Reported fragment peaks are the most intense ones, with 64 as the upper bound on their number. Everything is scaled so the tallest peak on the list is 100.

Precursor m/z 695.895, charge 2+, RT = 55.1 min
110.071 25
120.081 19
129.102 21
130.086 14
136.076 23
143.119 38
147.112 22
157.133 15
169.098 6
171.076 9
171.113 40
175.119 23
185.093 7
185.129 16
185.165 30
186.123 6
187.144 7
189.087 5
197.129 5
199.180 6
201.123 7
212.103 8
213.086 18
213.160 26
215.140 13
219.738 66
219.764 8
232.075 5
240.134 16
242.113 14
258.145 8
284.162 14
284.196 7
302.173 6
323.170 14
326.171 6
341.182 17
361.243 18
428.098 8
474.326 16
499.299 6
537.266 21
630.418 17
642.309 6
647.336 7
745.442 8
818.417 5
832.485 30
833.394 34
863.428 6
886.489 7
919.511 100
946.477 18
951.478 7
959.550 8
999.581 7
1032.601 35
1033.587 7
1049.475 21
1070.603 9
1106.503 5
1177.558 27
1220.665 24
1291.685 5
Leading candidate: VASTLSSDGVLTIK
Match confidence: 99%
Close rivals: none found
PTMs: none
Molecular formula: C60H107N15O22
Monoisotopic mass: 1389.7715 Da
Share of listed intensity explained: 43%
Bond coverage: 11 of 13
Protein match: Heat shock protein 23 (Hsp23, P02516)
Location: 129-142
Taxon: Drosophila melanogaster
Neutral mass: 1389.775 Da
Order not shown by the fragments: G9-V10, T12-I13
Ion assignments: 129.102 [y1-H2O], 130.086 [y1-NH3], 143.119 [a2], 147.112 [y1], 171.113 [b2], 240.134 [b3-H2O], 258.145 [b3], 284.162 [int(STL-H2O)], 302.173 [int(STL)], 341.182 [b4-H2O], 361.243 [y3], 474.326 [y4], 630.418 [y6], 745.442 [y7], 832.485 [y8], 919.511 [y9], 1032.601 [y10], 1220.665 [y12], 1291.685 [y13]

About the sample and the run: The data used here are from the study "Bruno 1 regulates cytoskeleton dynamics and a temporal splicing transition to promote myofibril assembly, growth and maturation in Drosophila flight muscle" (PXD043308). The sample under study is from Drosophila melanogaster. Conditions of this sample: material: flight muscle. Digestion enzyme: trypsin. The fragmentation method was HCD, and the measurements were made on Q Exactive HF.